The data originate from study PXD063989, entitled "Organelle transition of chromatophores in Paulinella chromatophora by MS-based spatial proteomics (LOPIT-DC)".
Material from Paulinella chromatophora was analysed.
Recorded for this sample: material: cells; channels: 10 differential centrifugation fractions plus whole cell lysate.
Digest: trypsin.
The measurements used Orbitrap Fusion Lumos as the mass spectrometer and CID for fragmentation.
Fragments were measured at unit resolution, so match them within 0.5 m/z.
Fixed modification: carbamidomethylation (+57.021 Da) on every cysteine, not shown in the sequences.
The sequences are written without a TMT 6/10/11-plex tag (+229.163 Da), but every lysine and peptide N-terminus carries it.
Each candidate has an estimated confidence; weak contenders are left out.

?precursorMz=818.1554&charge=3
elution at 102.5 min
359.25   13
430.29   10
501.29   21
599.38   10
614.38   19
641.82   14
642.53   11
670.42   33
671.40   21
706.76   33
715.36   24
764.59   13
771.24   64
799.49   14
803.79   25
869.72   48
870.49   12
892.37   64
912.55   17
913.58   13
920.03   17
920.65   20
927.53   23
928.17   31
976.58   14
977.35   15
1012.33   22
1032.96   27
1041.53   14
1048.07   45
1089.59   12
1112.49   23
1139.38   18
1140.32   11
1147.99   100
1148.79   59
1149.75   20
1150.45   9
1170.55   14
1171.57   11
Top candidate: EAAITPLKEEIEAPLITR
Estimated confidence: high, 99%
Calculated mass: 2451.4354 Da
Error: +3.6 ppm
Explained intensity: 61%
Bond coverage: 14 of 17
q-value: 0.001
Protein: Uncharacterized protein (PCC_0461, B1X4N1)
Protein positions: 54-71
Neutral mass: 2451.444 Da
Residues whose order the peaks leave open: P6-L7, P14-L15, T17-R18
Identified fragments:
b1 359.25
b2 430.29
b3 501.29
y5 599.38
b4 614.38
b8^2+ 641.82
y6 670.42
b9^2+ 706.76
b5 715.36
y11^2+ 764.59
b10^2+ 771.24
y7 799.49
y13^2+ 869.72
b12^2+ 892.37
y8 912.55
y8 isotope 913.58
y14^2+ 920.03
b13^2+ 927.53
y16^2+ 1012.33
b15^2+ 1032.96
y9 1041.53
y17^2+ 1048.07
b16^2+ 1089.59
y10 1170.55
y10 isotope 1171.57